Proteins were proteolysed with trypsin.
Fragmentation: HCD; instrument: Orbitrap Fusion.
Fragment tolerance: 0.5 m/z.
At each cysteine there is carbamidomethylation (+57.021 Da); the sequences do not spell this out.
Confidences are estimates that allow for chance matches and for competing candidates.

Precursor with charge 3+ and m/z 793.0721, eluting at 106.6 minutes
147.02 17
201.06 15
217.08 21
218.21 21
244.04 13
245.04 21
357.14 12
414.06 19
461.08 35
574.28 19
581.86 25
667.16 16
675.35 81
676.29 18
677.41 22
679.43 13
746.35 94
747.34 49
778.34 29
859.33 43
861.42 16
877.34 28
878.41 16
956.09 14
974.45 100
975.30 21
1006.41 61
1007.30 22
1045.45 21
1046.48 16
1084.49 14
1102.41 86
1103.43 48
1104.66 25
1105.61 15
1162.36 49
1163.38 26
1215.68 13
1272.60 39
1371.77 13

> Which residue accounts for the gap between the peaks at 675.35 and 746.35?
Taking the difference yields 71.00, in agreement with alanine (A), residue mass 71.04.

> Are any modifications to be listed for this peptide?
No modifications to list.

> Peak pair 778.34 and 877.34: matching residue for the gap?
The peaks are 99.00 apart, matching valine (V) with residue mass 99.07.

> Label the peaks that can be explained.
{"147.02": "y(1)", "461.08": "y(4)", "574.28": "y(5)", "675.35": "y(6)", "746.35": "y(7)", "859.33": "y(8)", "974.45": "y(9)", "1045.45": "y(10)", "1102.41": "y(11)", "1215.68": "y(12)", "1272.60": "y(13)", "1371.77": "y(14)", "245.04": "b(2)", "778.34": "b(7)", "877.34": "b(8)", "1006.41": "b(9)", "1162.36": "b(11)", "581.86": "b(11) 2+", "667.16": "b(13) 2+", "201.06": "y(2)-NH3", "1084.49": "y(11)-H2O", "677.41": "y(14)-H2O 2+", "956.09": "y(19)-H2O 2+", "217.08": "a(2)", "676.29": "y(6) isotope", "747.34": "y(7) isotope", "878.41": "b(8) isotope", "975.30": "y(9) isotope", "1007.30": "b(9) isotope", "1046.48": "y(10) isotope", "1103.43": "y(11) isotope", "1163.38": "b(11) isotope"}

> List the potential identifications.
MLGFDDVVEVGLGADIATINEAK
Confidence: confident, 99%

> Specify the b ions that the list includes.
b2, b7, b8, b9, b11 and b13.

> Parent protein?
4Fe-4S binding domain protein (HMPREF0389_01130, D6GSP3), residues 259 to 281.

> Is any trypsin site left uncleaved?
Zero missed sites.

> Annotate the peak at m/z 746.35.
m/z 746.35 = y(7); the last 7 residues (ATINEAK), charge 1+.